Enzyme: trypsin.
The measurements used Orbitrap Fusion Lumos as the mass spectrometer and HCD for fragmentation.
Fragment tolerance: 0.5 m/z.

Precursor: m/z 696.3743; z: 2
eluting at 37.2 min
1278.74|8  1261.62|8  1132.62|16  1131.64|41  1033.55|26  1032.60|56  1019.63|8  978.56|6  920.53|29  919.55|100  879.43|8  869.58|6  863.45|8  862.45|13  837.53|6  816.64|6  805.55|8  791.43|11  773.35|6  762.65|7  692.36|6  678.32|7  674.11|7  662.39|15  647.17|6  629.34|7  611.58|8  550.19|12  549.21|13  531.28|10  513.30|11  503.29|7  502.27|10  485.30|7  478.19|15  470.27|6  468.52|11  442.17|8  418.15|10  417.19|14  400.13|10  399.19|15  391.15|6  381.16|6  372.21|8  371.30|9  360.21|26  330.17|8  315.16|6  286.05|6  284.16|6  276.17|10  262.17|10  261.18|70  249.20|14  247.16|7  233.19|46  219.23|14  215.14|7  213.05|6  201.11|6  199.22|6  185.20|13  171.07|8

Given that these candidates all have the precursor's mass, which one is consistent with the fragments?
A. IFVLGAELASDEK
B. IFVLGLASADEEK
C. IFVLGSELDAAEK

Result: A, IFVLGAELASDEK.

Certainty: almost certain
Fragment assignments:
- 233.19: a2
- 261.18: b2
- 276.17: y2
- 360.21: b3
- 391.15: y3
- 478.19: y4
- 513.30: b5-NH3
- 531.28: y5-H2O
- 549.21: y5
- 662.39: y6
- 773.35: y7-H2O
- 791.43: y7
- 862.45: y8
- 863.45: y8+i
- 919.55: y9
- 920.53: y9+i
- 1032.60: y10
- 1033.55: y10+i
- 1131.64: y11
- 1132.62: y11+i
- 1261.62: y12-NH3
- 1278.74: y12